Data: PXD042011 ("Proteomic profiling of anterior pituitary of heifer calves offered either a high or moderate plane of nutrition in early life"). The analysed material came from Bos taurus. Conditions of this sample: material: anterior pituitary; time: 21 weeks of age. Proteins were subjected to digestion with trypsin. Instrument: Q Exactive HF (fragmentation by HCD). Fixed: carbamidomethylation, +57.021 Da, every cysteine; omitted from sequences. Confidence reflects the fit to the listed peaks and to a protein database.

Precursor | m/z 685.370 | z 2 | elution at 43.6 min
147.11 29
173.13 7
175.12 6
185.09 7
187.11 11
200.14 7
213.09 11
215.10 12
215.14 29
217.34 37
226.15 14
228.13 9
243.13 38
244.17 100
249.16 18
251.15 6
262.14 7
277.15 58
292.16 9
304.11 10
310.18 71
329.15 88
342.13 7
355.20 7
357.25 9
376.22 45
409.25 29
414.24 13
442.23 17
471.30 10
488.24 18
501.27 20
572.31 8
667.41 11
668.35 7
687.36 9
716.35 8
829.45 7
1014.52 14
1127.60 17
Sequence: LELGGALNTPQEK
Confidence: 99%
Formula: C59H100N16O21
Calculated monoisotopic mass: 1368.7249 Da
Share of listed intensity explained: 23%
Backbone bonds with an ion: 6 of 12
Protein: Bardet-Biedl syndrome 7 protein homolog (BBS7, F1MB52)
Taxon: Bos taurus
Measured neutral mass: 1368.725 Da
Stretches of unproven order: L1-E2, G4-A6, N8-T9, P10-E12
Assignments: 147.11 y1 | 501.27 y4 | 716.35 y6 | 829.45 y7 | 1014.52 y10 | 1127.60 y11 | 243.13 b2 | 442.23 y8-17^2 | 215.14 a2 | 228.13 internal-LGG